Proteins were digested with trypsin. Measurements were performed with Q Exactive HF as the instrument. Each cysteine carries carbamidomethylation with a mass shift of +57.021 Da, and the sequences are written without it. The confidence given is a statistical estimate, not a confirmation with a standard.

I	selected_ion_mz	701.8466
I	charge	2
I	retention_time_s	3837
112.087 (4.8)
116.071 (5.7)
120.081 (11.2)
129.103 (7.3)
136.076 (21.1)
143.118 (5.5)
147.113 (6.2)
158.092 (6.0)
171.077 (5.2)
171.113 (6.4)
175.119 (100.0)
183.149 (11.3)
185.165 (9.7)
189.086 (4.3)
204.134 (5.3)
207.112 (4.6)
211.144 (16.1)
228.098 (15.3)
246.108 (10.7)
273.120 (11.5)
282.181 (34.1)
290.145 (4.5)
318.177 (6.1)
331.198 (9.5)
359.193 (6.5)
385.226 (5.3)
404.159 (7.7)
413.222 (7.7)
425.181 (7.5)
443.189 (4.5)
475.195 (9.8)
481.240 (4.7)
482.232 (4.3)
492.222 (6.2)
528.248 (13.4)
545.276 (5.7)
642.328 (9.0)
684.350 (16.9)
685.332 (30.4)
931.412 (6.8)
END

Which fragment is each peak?
147.113 = y1 +K, 204.134 = y2 +G, 318.177 = y3 +N, 481.240 = y4 +Y, 931.412 = y8, 189.086 = b2 +ST, 246.108 = b3 +G, 359.193 = b4 +L, 129.103 = y1-18, 171.077 = b2-18, 228.098 = b3-18, 331.198 = a4, 136.076 = immonium Y

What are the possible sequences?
{"STGLISEYAYNGK": "almost certain, 99%"}

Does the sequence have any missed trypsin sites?
None present.

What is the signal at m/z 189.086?
m/z 189.086: b2, the first 2 residues (ST), charge 1+.

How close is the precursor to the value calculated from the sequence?
We calculate m/z 701.8461, so the error is +0.7 ppm.

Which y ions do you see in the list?
y1, y2, y3, y4 and y8.